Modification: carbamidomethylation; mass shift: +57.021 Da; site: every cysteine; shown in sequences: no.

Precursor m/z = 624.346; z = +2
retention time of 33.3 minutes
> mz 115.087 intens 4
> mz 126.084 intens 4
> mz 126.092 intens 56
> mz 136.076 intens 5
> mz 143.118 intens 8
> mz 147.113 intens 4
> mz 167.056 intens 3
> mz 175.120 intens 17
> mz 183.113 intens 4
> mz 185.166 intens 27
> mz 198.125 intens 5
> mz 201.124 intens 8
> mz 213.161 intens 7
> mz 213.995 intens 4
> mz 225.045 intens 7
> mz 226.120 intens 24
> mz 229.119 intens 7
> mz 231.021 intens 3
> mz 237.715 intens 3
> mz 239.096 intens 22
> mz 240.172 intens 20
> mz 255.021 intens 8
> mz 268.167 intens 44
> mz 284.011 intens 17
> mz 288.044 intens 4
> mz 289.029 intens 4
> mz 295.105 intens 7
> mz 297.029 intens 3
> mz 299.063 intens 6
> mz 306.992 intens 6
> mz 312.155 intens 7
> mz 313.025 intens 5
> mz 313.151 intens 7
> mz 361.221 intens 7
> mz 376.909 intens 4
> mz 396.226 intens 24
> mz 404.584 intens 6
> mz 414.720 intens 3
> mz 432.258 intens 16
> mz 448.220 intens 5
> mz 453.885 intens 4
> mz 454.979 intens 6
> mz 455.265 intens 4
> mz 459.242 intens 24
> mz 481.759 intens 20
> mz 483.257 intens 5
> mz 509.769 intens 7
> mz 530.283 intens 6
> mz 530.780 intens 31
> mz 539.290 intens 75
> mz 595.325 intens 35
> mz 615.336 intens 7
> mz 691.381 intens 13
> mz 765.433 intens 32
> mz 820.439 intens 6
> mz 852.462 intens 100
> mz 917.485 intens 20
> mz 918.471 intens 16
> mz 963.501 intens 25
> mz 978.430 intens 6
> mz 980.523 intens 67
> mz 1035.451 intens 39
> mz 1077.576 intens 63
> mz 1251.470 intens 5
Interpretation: [Acetyl]-KPQSGLYASVR (very likely, 90%); K[Acetyl]PQSGLYASVR (long shot, 10%)
PTMs: acetylation on the N-terminus | Molecular formula: C55H90N16O17 | Theoretical neutral mass: 1246.6670 Da | Bonds covered: 8 of 10 | Protein match: Centrosomal protein of 162 kDa (CEP162, Q5TB80) | Location: 501-511 | Species: Homo sapiens
Fragment ions for the first candidate: immonium Y at 136.08, a1 at 143.12, y1 at 175.12, internal-PQ-CO at 198.13, internal-PQ at 226.12, a2 at 240.17, b2 at 268.17, internal-PQS at 313.15, y3 at 361.22, b3 at 396.23, y4 at 432.26, a4 at 455.27, y9-H2O^2+ at 481.76, b4 at 483.26, y10-H2O^2+ at 530.28, y10-NH3^2+ at 530.78, y10^2+ at 539.29, y5 at 595.33, p-H2O^2+ at 615.34, y6-NH3 at 691.38, y7 at 765.43, y8 at 852.46, y9-NH3 at 963.50, y9 at 980.52, y10 at 1077.58

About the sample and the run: This one is from Homo sapiens. The proteins underwent trypsin digestion. Precursors were fragmented using HCD.